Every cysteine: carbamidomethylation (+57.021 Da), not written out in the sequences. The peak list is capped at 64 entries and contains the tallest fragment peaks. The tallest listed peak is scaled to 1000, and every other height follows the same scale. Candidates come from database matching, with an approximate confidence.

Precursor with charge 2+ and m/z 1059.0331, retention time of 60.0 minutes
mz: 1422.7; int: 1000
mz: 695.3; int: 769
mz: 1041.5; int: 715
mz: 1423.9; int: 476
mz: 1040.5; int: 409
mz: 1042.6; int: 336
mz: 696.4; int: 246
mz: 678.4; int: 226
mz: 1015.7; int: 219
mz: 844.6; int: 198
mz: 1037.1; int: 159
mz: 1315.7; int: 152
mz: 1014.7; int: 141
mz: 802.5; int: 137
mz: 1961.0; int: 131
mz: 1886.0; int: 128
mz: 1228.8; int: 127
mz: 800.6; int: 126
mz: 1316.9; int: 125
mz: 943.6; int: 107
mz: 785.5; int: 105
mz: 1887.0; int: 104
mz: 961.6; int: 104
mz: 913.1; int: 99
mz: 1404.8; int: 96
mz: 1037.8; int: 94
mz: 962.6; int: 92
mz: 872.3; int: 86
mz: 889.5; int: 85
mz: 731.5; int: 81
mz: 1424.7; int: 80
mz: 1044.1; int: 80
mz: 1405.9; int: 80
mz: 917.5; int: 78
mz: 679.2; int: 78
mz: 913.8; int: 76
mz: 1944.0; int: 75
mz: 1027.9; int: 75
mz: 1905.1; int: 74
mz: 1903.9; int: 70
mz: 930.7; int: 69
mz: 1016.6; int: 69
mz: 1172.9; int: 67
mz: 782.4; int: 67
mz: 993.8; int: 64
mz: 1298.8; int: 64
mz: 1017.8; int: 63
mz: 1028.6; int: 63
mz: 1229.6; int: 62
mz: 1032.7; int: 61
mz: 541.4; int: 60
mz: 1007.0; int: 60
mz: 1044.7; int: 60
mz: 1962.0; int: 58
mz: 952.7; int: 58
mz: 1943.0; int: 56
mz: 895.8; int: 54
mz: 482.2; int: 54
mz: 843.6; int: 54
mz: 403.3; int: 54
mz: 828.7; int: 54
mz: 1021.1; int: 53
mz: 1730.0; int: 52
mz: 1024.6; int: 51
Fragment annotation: 678.4 [b7-NH3] | 679.2 [b7-NH3 13C] | 695.3 [b7] | 696.4 [b7 13C] | 782.4 [b8] | 785.5 [y8-NH3] | 802.5 [y8] | 889.5 [y9] | 917.5 [a9] | 943.6 [b19 2+ or y19-H2O 2+] | 952.7 [y19 2+] | 1044.7 [b10] | 1228.8 [b12] | 1229.6 [b12 13C] | 1298.8 [b13-NH3] | 1315.7 [b13] | 1316.9 [b13 13C] | 1404.8 [y14-H2O] | 1405.9 [y14-H2O 13C] | 1422.7 [y14] | 1423.9 [y14 13C] | 1886.0 [b19] | 1903.9 [y19] | 1905.1 [y19 13C] | 1944.0 [y20-NH3] | 1961.0 [y20] | 1962.0 [y20 13C]
Peptide candidates: {"RGPPTADSYVALSPGTSVEGR": 0.99}
Mods: none; Calculated mass: 2116.0549 Da; Bond coverage: 8 of 20; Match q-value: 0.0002; Protein match: Extracellular protease domain protein (MXAN_6539, Q1CY62); Location: 111-131; Order taken from the database: P3-D7, Y9-V10, A11-L12, P14-E19, G20-R21

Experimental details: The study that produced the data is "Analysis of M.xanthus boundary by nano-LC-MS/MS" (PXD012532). The biological material was derived from Myxococcus xanthus DK 1622. Conditions of this sample: strain: DK1622; material: colony cells from interaction zone; medium: CTT agar (1.5%); pairing: wild type with wild type (non-boundary); genotype: wild type. The proteins underwent trypsin digestion. Instrument = LTQ Orbitrap Velos; fragmentation = CID. MS2 resolution: low (0.5 m/z tolerance).